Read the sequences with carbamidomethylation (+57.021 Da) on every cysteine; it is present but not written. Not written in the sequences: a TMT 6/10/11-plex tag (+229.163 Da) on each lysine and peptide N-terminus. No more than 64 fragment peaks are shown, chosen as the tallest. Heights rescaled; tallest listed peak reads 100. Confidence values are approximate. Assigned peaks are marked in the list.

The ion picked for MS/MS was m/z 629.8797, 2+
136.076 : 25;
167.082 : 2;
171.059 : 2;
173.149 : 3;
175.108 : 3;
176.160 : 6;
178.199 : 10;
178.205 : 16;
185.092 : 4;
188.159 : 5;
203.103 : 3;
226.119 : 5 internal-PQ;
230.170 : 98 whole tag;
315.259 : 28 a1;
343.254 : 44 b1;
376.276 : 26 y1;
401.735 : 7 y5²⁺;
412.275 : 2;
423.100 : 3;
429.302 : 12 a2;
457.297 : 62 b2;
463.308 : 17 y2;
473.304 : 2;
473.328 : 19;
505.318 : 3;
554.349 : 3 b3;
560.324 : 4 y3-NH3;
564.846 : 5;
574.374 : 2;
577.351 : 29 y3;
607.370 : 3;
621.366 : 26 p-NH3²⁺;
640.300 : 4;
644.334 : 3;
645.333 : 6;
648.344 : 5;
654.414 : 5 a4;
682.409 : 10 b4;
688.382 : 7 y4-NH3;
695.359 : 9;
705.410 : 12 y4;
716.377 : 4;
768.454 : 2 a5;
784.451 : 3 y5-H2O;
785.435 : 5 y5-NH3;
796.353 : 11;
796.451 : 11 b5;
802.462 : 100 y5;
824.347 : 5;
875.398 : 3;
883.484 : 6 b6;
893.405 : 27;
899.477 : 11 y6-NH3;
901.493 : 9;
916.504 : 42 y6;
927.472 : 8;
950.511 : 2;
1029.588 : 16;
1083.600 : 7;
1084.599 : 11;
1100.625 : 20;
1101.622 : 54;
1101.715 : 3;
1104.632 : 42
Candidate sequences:
* LNPQNSK (confidence 0.99)
Chemical formula: C49[13C]8H97N13[15N]2O16 | Intensity explained: 61% | Cleavages seen: 6 of 6 | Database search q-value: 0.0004 | Protein: Mitochondrial intermediate peptidase (Mipep, A6H611) | Taxon: Mus musculus | Observed mass: 1257.745 Da | Order not fixed by the main ion series: none

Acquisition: The sample originates from Mus musculus. The sample: run type: fraction series; material: liver; genotype: Hlcs floxed; time: 24 h fasted; tmt mix: eGFP-injected control and iCre-injected Hlcs liver knockout; fraction: 7. Protein digestion was performed with trypsin. Which instrument and fragmentation? Orbitrap Fusion Lumos and HCD.